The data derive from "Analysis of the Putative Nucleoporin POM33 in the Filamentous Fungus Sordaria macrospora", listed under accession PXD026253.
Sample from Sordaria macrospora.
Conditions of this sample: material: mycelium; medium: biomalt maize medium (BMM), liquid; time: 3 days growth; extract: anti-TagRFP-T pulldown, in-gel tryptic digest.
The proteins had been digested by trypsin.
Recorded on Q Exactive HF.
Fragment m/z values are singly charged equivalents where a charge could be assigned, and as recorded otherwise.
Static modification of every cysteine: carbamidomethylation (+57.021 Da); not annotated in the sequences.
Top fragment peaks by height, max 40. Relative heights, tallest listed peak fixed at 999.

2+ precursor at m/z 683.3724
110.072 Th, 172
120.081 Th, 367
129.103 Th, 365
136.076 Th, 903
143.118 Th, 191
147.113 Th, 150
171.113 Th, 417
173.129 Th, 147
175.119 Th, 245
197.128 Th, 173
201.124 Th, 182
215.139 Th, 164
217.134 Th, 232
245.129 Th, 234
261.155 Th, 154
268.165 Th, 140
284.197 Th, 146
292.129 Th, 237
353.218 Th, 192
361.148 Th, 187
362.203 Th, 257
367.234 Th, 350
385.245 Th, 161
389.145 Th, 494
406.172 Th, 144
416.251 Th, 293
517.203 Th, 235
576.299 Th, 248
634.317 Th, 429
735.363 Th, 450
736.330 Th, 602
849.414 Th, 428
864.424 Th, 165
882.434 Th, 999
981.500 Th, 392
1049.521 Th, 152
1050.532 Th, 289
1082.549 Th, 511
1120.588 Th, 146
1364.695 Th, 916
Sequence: VAITVFTGTGNTGK
ID confidence: very strong
Modified residues: none | Chemical formula: C60H100N16O20 | Error: +0.2 ppm | Bond coverage: 7 of 13 | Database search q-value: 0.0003 | Source protein: Epoxide hydrolase N-terminal domain-containing protein (SMACR_06535, A0A8S8ZZL2) | Residues: 399-412 | Taxon: Sordaria macrospora | Precursor neutral mass: 1364.730 Da | Residues the ladder does not order: V1-A2, G8-G13
Ion assignments: 120.081 imm(F), 129.103 y1-H2O, 143.118 a2, 147.113 y1, 171.113 b2, 284.197 b3, 367.234 b4-H2O, 385.245 b4, 634.317 y7, 735.363 y8, 864.424 y9-H2O, 882.434 y9, 981.500 y10, 1082.549 y11